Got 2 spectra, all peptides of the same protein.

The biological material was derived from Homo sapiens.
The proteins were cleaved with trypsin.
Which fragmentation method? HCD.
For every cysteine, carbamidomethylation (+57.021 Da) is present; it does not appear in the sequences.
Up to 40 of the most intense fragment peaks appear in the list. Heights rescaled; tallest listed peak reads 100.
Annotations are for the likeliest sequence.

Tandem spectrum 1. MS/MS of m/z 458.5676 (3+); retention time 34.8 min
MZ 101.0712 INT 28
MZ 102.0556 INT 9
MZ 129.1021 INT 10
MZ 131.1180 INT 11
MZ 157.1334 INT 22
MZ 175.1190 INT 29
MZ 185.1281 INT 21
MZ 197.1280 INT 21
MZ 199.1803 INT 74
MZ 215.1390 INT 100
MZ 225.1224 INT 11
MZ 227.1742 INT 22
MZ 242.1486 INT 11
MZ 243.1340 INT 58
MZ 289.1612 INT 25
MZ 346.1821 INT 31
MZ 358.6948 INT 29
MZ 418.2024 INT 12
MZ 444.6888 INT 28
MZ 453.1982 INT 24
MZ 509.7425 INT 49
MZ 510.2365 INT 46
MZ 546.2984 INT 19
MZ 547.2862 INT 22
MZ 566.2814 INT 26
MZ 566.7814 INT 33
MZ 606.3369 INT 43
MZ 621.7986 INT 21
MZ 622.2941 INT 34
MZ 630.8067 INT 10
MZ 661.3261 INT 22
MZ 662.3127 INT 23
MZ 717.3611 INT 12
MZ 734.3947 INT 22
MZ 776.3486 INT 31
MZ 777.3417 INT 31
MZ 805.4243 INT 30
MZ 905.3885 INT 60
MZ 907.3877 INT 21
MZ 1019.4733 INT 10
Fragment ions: 175.1190 is y1, 289.1612 is y2, 418.2024 is y3, 546.2984 is y4, 661.3261 is y5, 776.3486 is y6, 905.3885 is y7, 453.1982 is y7(2+), 509.7425 is y8(2+), 566.2814 is y9(2+), 630.8067 is y10(2+), 243.1340 is b2, 444.6888 is y7-17(2+), 621.7986 is y10-18(2+), 622.2941 is y10-17(2+), 225.1224 is b2-18, 215.1390 is a2, 199.1803 is int. LL-28, 227.1742 is int. LL, 102.0556 is immonium E, 566.7814 is y9(2+) iso1
Interpretation: LQ[Deamidated]LLEDDKENR [99%]

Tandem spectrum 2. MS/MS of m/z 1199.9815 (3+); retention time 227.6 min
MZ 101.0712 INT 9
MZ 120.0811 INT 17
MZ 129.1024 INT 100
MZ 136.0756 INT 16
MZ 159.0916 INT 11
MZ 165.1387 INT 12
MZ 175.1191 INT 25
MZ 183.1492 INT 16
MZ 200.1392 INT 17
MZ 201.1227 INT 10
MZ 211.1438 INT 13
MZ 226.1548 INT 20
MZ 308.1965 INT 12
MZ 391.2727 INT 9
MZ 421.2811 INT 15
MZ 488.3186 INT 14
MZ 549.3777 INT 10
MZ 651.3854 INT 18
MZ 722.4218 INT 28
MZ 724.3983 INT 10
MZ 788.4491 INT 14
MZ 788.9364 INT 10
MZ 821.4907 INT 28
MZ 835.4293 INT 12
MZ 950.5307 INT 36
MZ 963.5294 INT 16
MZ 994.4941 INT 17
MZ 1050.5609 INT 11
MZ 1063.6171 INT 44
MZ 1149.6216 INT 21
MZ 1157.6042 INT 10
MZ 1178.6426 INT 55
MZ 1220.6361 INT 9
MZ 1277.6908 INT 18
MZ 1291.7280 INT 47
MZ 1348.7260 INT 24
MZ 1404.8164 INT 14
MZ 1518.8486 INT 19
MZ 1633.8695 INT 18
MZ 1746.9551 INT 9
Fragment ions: 175.1191 is y1, 488.3186 is y4, 651.3854 is y5, 722.4218 is y6, 821.4907 is y7, 950.5307 is y8, 1063.6171 is y9, 1178.6426 is y10, 1291.7280 is y11, 1404.8164 is y12, 1518.8486 is y13, 1633.8695 is y14, 1746.9551 is y15, 226.1548 is b2, 549.3777 is b5, 963.5294 is b9, 1050.5609 is b10, 1149.6216 is b11, 1277.6908 is b12, 1348.7260 is b13, 788.4491 is b15(2+), 183.1492 is int. PL-28, 200.1392 is int. AK, 201.1227 is int. SL, 211.1438 is int. PL, 308.1965 is int. PPL, 421.2811 is int. PPLL, 101.0712 is immonium Q, 136.0756 is immonium Y
Interpretation: KPPLLNNADSVQAKVEM[Oxidation]LDNLLDIEVAYSLLR [99%]

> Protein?
Poly [ADP-ribose] polymerase 1 (PARP1, P09874).

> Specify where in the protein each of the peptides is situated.
LQLLEDDKENR (572-582), KPPLLNNADSVQAKVEMLDNLLDIEVAYSLLR (748-779).

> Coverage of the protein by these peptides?
They account for 43 of the protein's 1014 residues (4%).